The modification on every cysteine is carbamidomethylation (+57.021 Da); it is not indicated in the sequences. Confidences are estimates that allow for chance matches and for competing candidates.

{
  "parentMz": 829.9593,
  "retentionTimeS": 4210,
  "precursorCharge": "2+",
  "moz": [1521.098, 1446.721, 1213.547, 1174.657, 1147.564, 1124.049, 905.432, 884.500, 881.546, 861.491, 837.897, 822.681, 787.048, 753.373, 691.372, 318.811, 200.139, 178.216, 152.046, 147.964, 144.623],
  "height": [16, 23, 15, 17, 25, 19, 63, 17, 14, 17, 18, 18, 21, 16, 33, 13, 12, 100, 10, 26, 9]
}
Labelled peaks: y7 (691.372); y9 +GI (861.491); y12 +EAL (1174.657)
Assignment: ELK[GG]EALGIPAAASFK - uncertain, 60%
Measured neutral mass: 1657.904 Da

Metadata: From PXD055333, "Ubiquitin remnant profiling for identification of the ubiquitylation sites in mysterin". Sample: Homo sapiens. The sample: strain: HEK293T; material: cells; genotype: mysterin RING finger and ATPase mutant (H4014N/K2426A/K2775A) overexpression; extract: K-ε-GG ubiquitin remnant peptide enrichment. For digestion, trypsin was used. Mass spectrometer Orbitrap Fusion Lumos, fragmentation HCD.